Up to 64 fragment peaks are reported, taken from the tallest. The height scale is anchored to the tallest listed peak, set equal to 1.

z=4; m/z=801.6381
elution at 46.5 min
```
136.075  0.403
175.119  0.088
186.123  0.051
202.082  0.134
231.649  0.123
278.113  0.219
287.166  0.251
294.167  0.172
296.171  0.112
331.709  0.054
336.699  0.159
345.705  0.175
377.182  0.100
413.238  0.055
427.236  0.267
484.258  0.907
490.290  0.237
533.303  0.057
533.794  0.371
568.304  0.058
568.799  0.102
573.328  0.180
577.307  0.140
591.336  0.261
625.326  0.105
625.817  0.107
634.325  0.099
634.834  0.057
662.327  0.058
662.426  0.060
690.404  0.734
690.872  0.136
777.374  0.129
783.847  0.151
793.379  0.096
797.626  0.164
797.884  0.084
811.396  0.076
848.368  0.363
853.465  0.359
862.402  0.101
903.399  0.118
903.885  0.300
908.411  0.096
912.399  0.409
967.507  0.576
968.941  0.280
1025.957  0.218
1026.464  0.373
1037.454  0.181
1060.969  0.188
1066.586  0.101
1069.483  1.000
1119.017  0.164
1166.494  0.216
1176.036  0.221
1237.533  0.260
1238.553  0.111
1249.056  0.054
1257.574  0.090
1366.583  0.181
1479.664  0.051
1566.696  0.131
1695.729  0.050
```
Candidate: RHPVTVYNVSNLQESLEAEEMDEETKR
ID confidence: 0.99
Theoretical neutral mass: 3202.5201 Da
Precursor error: +1.0 ppm
Bond coverage: 21 of 26
Taxon: Homo sapiens
Neutral mass: 3202.523 Da
Annotation: 1069.48 y18 2+; 484.26 b8 2+; 690.40 b6; 967.51 b8; 912.40 y15 2+; 136.08 Imm-Y; 1026.46 y17 2+ 13C; 533.79 b9 2+; 848.37 y14 2+; 853.47 b7; 903.89 y15-NH3 2+; 968.94 y16 2+; 427.24 b7 2+; 591.34 b5; 1237.53 y10; 287.17 b5-H2O 2+; 490.29 b4; 1176.04 y20 2+; 278.11 int(YN); 1025.96 y17 2+; 1166.49 y9; 1060.97 y18-NH3 2+; 1037.45 y8; 1366.58 y11; 573.33 b5-H2O; 345.71 b6 2+; 294.17 b2; 1119.02 y19 2+; 336.70 b6-H2O 2+; 783.85 y13 2+; 577.31 b10 2+; 690.87 b12 2+; 202.08 int(SN); 1566.70 y13; 777.37 y6; 903.40 y15-H2O 2+; 296.17 b5 2+; 625.82 b11-NH3 2+; 625.33 b11-H2O 2+; 568.80 b10-NH3 2+; 1066.59 b9; 377.18 int(VYN); 634.33 b11 2+; 908.41 y7; 1257.57 y21 2+; 175.12 y1; 568.30 b10-H2O 2+; 533.30 y4; 1249.06 y21-NH3 2+; 1479.66 y12; 1695.73 y14

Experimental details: The sample was taken from Homo sapiens. Digestion was done with trypsin. The fragments were produced by HCD.